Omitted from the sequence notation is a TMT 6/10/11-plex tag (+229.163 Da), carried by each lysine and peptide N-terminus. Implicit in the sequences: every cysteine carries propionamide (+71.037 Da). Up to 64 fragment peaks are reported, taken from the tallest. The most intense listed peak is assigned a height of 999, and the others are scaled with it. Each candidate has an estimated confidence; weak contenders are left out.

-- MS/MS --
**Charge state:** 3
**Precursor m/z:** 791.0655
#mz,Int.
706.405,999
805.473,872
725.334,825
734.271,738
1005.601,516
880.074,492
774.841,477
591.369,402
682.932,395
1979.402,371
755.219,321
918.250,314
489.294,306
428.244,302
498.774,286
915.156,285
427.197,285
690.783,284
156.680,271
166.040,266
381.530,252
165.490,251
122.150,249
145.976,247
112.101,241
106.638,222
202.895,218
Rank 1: HGGTYTCM(ox)AQTVVDGASK
How sure: weak, 60%
Precursor neutral mass: 2370.175 Da
Interpreted peaks: 591.37 y4, 706.41 y5, 725.33 b11-H2O 2+, 805.47 y6

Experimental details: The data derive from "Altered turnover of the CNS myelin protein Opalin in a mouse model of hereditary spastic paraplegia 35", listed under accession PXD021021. The specimen is from Mus musculus. Sample conditions: material: brain myelin; mixed conditions: wild type and FA2H knockout at 6, 13 and 17 months. Digested with trypsin. The spectra were recorded on LTQ Orbitrap Velos. Fragment m/z values are singly charged equivalents where a charge could be assigned, and as recorded otherwise.